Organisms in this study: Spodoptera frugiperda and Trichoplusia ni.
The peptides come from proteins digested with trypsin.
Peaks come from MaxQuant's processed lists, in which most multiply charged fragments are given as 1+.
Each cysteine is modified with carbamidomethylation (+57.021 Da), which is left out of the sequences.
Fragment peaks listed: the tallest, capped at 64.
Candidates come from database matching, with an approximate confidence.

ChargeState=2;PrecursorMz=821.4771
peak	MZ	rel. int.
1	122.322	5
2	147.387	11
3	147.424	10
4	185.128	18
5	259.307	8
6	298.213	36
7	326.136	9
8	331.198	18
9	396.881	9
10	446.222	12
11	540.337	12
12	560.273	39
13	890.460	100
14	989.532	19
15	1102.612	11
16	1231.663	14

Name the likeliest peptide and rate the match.
  LALLELVPSLFDPSK	high

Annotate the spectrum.
331.20  y3
446.22  y4
890.46  y8
989.53  y9
1102.61  y10
1231.66  y11
185.13  b2
298.21  b3
540.34  b5
560.27  PSLFD internal

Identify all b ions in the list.
b2, b3 and b5.

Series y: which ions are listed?
y3, y4, y8, y9, y10 and y11.

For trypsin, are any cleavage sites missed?
No missed cleavages.